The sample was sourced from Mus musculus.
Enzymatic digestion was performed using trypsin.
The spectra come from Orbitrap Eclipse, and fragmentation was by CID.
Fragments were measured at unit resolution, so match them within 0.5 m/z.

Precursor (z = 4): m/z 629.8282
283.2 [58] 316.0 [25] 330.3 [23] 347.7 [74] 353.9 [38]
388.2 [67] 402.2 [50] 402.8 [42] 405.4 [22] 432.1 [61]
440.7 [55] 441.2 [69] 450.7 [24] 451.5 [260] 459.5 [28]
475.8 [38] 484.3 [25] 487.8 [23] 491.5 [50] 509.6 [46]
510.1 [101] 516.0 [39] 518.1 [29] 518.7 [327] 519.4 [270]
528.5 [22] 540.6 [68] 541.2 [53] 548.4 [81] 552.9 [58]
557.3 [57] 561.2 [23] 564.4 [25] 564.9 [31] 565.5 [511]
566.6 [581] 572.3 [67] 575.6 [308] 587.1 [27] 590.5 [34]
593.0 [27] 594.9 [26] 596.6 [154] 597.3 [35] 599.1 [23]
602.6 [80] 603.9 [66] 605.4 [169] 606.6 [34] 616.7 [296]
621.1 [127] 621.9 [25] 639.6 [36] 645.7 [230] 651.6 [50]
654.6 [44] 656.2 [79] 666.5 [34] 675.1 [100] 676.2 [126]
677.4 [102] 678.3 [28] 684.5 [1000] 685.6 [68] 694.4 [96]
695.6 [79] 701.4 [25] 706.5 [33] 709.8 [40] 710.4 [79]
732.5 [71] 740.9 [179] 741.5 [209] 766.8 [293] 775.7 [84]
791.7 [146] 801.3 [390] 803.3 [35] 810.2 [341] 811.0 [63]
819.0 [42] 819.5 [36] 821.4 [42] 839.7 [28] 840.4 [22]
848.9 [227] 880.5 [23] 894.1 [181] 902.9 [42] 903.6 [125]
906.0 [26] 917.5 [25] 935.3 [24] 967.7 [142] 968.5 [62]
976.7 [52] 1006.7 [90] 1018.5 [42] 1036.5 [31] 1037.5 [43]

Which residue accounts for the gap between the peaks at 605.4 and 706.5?
Delta = 101.1; match: threonine (T) (residue mass 101.0).

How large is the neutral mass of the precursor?
2515.284 Da [(m/z − 1.00728) × 4].

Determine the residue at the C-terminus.
Residue: lysine (K).

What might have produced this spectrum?
[TMTpro]-WNTDNTLGTEISWENK[TMTpro]
Certainty: 99%

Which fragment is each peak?
y(1) at 451.5; y(2) at 565.5; y(3) at 694.4; y(5) at 967.7; y(9) 2+ at 684.5; y(10) 2+ at 740.9; y(11) 2+ at 791.7; y(12) 2+ at 848.9; b(1) at 491.5; b(2) at 605.4; b(3) at 706.5; b(7) 2+ at 575.6; b(11) 2+ at 775.7; y(2)-NH3 at 548.4; b(9)-H2O 2+ at 645.7; b(12)-H2O 2+ at 810.2